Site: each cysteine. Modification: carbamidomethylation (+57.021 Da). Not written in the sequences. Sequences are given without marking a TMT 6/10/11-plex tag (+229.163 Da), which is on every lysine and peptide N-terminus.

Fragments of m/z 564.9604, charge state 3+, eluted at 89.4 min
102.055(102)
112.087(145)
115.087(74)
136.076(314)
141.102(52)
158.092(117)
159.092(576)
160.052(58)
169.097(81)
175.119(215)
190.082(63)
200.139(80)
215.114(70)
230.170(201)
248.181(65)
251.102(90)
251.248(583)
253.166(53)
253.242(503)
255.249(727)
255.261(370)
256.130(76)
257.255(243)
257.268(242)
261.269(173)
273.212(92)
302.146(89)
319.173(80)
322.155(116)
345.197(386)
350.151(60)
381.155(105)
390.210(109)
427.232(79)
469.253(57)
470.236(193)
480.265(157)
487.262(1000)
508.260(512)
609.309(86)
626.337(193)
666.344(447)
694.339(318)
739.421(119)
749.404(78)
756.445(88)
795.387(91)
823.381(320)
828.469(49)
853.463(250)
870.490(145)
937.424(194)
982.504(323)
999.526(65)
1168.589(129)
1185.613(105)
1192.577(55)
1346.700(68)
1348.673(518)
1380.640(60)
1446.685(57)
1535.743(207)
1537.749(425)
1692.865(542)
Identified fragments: 175.119 = y1 +R, 319.173 = y3 +SG, 390.210 = y4 +A, 487.262 = y5 +P, 756.445 = y7 +IR, 870.490 = y8 +N, 999.526 = y9 +E, 1185.613 = y10 +W, 1348.673 = y11 +Y, 345.197 = b1 +D, 508.260 = b2 +Y, 694.339 = b3 +W, 823.381 = b4 +E, 937.424 = b5 +N, 158.092 = y1-NH3, 215.114 = y2-NH3, 302.146 = y3-NH3, 469.253 = y5-H2O, 470.236 = y5-NH3, 626.337 = y6-NH3, 739.421 = y7-NH3, 853.463 = y8-NH3, 427.232 = y8-NH3++, 982.504 = y9-NH3, 1168.589 = y10-NH3, 480.265 = a2, 666.344 = a3, 795.387 = a4, 1692.865 = parent, 141.102 = int(PA-CO), 169.097 = int(PA), 256.130 = int(PAS), 322.155 = int(YW-CO), 350.151 = int(YW), 102.055 = E immonium, 112.087 = R-NH3 immonium, 136.076 = Y immonium, 159.092 = W immonium, 230.170 = tag ion
Candidate: DYWENIRPASGR (0.99)
Mods: only the fixed ones; Molecular formula: C72[13C]4H114N21[15N]O22; Precursor error: +0.7 ppm; Cleavages seen: 9 of 11; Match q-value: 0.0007; Order not shown by the fragments: I6-R7, S10-G11

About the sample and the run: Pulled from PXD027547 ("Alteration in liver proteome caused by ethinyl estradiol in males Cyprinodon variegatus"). Species of origin: Cyprinodon variegatus. Digestion of the proteins employed trypsin. Acquired on LTQ Orbitrap Elite.